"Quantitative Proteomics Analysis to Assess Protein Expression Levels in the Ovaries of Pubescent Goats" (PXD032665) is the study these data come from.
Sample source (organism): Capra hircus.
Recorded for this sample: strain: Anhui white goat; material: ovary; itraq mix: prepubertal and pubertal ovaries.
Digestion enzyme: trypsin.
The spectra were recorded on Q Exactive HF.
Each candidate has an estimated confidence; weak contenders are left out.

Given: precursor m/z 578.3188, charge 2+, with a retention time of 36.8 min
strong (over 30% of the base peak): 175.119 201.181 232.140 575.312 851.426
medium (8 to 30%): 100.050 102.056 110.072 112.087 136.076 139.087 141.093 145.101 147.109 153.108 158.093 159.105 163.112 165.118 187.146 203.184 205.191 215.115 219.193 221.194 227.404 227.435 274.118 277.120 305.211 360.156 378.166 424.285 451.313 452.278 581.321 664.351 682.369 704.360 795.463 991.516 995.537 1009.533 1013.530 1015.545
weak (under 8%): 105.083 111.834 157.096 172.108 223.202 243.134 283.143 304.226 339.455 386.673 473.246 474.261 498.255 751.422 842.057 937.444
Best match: [+304.2054]-FETLEGR
Certainty: high
PTMs: an iTRAQ 8-plex tag on the N-terminus; Intensity explained: 36%; Protein match: Scavenger receptor class A member 3 (SCARA3, A0A452G1T9); Taxon: Capra hircus; Measured neutral mass: 1154.623 Da; Order taken from the database: none
Peak assignments: 102.056 -> imm E; 112.087 -> imm R-NH3; 158.093 -> y(1)-NH3; 175.119 -> y(1); 215.115 -> y(2)-NH3; 232.140 -> y(2); 305.211 -> cleaved tag; 424.285 -> a(1); 452.278 -> b(1); 474.261 -> y(4); 575.312 -> y(5); 581.321 -> b(2); 664.351 -> b(3)-H2O; 682.369 -> b(3); 704.360 -> y(6); 795.463 -> b(4)